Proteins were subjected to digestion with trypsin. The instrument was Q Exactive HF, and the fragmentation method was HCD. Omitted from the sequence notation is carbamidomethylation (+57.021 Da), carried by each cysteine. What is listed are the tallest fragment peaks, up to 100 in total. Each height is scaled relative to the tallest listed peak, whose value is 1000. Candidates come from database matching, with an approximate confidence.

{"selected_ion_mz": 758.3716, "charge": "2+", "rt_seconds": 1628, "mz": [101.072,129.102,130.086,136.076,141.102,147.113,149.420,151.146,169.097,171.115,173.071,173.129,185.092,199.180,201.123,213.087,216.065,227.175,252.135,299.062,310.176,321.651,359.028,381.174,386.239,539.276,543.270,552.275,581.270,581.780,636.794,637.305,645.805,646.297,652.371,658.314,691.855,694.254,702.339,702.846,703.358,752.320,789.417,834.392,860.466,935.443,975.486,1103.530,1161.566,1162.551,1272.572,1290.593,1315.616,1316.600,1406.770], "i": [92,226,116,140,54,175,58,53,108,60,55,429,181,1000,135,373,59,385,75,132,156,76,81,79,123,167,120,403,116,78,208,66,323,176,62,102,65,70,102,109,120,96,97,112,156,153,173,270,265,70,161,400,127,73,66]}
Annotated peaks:
147.113,y1
386.239,y4
703.358,y7
834.392,y8
935.443,y9
1103.530,y11
552.275,y11(2+)
1315.616,y13
658.314,y13(2+)
201.123,b2
129.102,y1-18
130.086,y1-17
543.270,y11-18(2+)
173.129,a2
381.174,internal-PDPA
Possible identities:
1) TVPDPATMTDTPAAK (secure)
Modifications: none
Chemical formula: C64H106N16O24S
Monoisotopic mass: 1514.7287 Da
Share of listed intensity explained: 30%
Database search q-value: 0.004